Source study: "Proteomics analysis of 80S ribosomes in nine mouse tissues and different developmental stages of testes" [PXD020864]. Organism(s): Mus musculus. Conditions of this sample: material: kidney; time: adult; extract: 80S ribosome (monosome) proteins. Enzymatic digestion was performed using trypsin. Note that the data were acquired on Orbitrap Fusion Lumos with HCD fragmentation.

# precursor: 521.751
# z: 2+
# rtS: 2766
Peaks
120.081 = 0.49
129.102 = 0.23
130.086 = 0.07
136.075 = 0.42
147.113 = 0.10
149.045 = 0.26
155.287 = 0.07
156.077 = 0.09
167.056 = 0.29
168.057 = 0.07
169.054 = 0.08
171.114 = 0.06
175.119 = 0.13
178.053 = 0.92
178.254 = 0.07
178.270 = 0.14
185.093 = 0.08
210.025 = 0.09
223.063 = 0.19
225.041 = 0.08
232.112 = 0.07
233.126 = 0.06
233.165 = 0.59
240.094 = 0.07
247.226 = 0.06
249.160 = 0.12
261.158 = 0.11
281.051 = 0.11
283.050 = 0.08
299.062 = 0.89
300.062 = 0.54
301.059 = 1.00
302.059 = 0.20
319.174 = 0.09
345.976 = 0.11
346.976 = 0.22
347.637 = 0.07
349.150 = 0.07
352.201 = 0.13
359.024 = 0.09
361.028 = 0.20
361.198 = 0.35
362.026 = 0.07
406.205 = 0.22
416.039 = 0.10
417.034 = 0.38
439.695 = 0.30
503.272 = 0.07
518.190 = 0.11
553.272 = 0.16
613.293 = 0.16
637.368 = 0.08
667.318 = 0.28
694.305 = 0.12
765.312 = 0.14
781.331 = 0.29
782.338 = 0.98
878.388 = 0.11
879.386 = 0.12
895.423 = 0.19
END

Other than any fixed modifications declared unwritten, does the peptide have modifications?
None to report.

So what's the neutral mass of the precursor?
M = (m/z − 1.00728) × 2 = 1041.487 Da.

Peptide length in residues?
9 residues.

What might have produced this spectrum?
1) FLDNFSSGR (near certain)

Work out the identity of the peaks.
Imm-F	120.081
y1	175.119
a2	233.165
b2	261.158
y3	319.174
NFS internal	349.150
y4	406.205
y8-NH3 2+	439.695
y5	553.272
y6	667.318
y7-NH3	765.312
y7	782.338
y8-NH3	878.388
y8-NH3 M+1	879.386
y8	895.423

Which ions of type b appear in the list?
b2.

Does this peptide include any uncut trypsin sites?
None present.

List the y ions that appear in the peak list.
y1, y3, y4, y5, y6, y7 and y8.